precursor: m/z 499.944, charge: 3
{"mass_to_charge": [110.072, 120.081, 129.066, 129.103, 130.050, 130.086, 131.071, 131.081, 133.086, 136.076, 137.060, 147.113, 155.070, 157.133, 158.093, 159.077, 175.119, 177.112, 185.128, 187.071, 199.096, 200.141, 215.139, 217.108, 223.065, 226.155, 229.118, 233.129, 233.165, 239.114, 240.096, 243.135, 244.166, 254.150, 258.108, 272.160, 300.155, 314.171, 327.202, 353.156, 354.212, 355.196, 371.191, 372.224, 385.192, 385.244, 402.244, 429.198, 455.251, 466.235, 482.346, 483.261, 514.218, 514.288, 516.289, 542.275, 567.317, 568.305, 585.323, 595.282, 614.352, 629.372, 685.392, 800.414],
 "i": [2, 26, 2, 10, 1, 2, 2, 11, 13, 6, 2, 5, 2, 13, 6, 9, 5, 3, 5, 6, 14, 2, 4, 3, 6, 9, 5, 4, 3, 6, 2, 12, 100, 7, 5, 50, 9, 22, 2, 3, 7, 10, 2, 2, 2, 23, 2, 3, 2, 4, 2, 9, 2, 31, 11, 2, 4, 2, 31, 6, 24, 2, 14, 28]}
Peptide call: (+57.02)-TLLEAIDAIEQPK (confidence 90%)
Mods: carbamidomethylation on the N-terminus | Molecular formula: C66H112N16O23 | Bonds covered: 11 of 12 | Stretches of unproven order: I9-E10
Peak assignments: y1-H2O (129.103); y1-NH3 (130.086); a1 (131.081); y1 (147.113); internal AI-CO (157.133); b1 (159.077); internal AI (185.128); internal DA (187.071); internal LE-CO (215.139); y2-H2O (226.155); internal ID (229.118); internal EQ-H2O (240.096); internal LE (243.135); y2 (244.166); b2-H2O (254.150); internal EQ (258.108); b2 (272.160); internal AID (300.155); internal LEA (314.171); y3-H2O (354.212); y3-NH3 (355.196); internal IEQ (371.191); y3 (372.224); b3 (385.244); internal EAID (429.198); y4-H2O (483.261); b4 (514.288); b5-H2O (567.317); b5 (585.323); y5 (614.352); y6 (685.392); y7 (800.414)

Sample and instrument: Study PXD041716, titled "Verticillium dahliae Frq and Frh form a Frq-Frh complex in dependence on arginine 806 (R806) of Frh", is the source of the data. Species of origin: Verticillium dahliae JR2. The digesting enzyme was trypsin. Instrument = Q Exactive HF. The peak lists were processed by MaxQuant, which moves fragments of known charge to their 1+ m/z.